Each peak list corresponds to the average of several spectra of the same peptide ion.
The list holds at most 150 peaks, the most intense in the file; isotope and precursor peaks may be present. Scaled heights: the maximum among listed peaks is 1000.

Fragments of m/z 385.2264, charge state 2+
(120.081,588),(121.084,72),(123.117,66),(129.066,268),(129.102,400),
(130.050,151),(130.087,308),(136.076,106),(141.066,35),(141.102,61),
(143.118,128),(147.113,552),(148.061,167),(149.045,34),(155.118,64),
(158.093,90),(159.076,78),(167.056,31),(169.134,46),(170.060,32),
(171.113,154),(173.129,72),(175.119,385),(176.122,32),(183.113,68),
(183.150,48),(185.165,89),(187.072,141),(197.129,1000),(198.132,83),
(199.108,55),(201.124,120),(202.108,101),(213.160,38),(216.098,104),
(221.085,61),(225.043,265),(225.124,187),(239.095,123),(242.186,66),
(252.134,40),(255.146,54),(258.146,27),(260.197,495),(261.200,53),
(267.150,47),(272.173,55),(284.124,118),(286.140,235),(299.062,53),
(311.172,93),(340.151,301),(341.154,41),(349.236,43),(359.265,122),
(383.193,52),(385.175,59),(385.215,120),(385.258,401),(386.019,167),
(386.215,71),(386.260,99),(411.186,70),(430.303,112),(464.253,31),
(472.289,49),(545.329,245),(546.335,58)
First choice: Q[Gln->pyro-Glu]IDAVLK (near certain)
Mods: cyclisation to pyroglutamate on Q1
Formula: C35H60N8O11
Theoretical neutral mass: 768.4382 Da
Backbone bonds with an ion: 5 of 6
Order not fixed by the main ion series: Q1-I2
Labelled peaks: 197.129 a2 | 147.113 y1 | 260.197 y2 | 129.102 y1-H2O | 130.087 y1-NH3 | 340.151 b3 | 545.329 y5 | 286.140 DAV internal | 225.124 b2 | 359.265 y3 | 430.303 y4 | 198.132 a2 M+1 | 411.186 b4 | 242.186 y2-H2O | 546.335 y5 M+1 | 261.200 y2 M+1 | 383.193 a4 | 341.154 b3 M+1

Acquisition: Biological source: Escherichia coli. The experiment used HCD for fragmentation.